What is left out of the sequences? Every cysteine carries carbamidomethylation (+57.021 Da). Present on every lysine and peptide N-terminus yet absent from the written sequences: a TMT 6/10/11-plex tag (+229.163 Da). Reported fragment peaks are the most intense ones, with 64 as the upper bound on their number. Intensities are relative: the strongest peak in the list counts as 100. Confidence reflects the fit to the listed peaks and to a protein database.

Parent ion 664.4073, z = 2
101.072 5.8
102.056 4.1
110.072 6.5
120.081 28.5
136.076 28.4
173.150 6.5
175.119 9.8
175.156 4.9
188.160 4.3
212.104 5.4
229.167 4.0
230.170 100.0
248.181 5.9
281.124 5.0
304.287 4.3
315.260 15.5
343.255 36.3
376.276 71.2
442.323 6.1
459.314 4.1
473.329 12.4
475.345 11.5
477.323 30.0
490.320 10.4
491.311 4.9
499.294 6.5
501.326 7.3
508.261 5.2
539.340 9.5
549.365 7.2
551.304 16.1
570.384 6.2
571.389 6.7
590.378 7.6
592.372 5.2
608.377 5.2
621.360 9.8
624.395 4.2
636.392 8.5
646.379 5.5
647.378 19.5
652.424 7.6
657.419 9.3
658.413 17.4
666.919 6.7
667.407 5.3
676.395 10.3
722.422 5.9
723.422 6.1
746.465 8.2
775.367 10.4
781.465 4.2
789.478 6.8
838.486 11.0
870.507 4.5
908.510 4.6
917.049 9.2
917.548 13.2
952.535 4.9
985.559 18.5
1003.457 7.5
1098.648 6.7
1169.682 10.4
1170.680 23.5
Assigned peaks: y1 +K (376.28) | y2 +Y (539.34) | y3 +L (652.42) | y4 +E (781.47) | y5 +G (838.49) | y6 +F (985.56) | b1 +L (343.26) | b2 +F (490.32) | b4 +GE (676.40) | b5 +L (789.48) | b6 +Y (952.54) | a1 (315.26) | E immonium (102.06) | F immonium (120.08) | Y immonium (136.08) | tag ion (230.17)
Match: LFGELYK
Match probability: 99%
Alternatives: none in contention
Mods: only the fixed ones; Precursor mass error: +3.6 ppm; Bonds covered: 6 of 6; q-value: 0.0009; Protein match: Calpain-6 (Capn6, O88501); Protein positions: 214-220; Species: Rattus norvegicus

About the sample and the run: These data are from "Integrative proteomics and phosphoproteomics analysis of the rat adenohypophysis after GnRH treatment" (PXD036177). Material from Rattus norvegicus was analysed. The sample: material: adenohypophysis; multiplexed conditions: negative control and GnRH (gonadorelin) treated. The peptides result from digestion with trypsin. MS2 spectra: HCD, acquired on Q Exactive HF.